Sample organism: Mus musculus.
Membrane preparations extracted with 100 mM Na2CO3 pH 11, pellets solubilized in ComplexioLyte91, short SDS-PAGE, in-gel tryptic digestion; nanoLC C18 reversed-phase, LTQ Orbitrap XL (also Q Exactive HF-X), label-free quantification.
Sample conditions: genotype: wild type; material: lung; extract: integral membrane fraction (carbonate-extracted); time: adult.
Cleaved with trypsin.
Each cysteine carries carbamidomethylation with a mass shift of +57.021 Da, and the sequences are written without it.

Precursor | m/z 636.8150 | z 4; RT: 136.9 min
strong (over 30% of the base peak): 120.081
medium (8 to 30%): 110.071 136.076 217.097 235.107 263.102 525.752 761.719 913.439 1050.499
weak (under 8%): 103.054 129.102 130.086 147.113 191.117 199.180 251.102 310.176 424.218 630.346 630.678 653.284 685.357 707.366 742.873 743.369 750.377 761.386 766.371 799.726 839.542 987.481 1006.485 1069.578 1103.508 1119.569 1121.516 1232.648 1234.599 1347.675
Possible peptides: no confident match